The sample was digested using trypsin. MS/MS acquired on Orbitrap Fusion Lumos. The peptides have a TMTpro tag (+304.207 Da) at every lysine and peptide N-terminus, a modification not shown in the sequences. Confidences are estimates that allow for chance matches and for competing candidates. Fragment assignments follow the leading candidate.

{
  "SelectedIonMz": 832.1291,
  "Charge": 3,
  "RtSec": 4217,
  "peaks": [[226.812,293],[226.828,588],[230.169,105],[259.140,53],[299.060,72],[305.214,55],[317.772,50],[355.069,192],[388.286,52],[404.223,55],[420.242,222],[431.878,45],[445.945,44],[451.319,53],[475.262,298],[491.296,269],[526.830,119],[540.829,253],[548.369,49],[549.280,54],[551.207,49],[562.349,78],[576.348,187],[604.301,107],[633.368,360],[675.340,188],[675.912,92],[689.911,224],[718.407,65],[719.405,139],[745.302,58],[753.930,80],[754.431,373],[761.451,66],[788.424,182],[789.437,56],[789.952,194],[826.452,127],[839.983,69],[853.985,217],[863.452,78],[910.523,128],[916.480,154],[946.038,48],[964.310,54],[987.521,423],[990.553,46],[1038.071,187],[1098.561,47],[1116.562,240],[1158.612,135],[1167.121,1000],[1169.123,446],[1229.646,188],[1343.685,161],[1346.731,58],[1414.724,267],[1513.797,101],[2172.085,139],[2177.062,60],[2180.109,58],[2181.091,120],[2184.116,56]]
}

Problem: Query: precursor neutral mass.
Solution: From (m/z − 1.00728) × 3 we get 2493.365 Da.

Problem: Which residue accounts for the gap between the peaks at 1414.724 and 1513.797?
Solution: The spacing of 99.073 matches valine (V), whose residue mass is 99.068.

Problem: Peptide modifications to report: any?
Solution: Nope.

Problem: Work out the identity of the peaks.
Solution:
404.22 → y3 +QTR
475.26 → y4 +A
604.30 → y5 +E
675.34 → y6 +A
788.42 → y7 +L
916.48 → y8 +Q
987.52 → y9 +A
1116.56 → y10 +E
1229.65 → y11 +L
1343.69 → y12 +N
1414.72 → y13 +A
1513.80 → y14 +V
1038.07 → y16++ +EK
420.24 → b1 +D
549.28 → b2 +E
491.30 → b3++ +K
540.83 → b4++ +V
576.35 → b5++ +A
633.37 → b6++ +N
689.91 → b7++ +L
754.43 → b8++ +E
789.95 → b9++ +A
853.99 → b10++ +Q
910.52 → b11++ +L
946.04 → b12++ +A
259.14 → y2-NH3
1098.56 → y10-H2O
826.45 → precursor-NH3+++
562.35 → internal-EK
305.21 → cleaved tag

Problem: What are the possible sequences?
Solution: DEKVANLEAQLAEAQTR (very strong)

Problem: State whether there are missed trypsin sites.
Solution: 1 missed, following K3.

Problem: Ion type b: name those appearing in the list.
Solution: b1, b2, b3, b4, b5, b6, b7, b8, b9, b10, b11 and b12.

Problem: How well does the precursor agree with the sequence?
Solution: The error is -1.2 ppm, given a calculated m/z of 832.1301.

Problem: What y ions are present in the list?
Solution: y3, y4, y5, y6, y7, y8, y9, y10, y11, y12, y13, y14 and y16.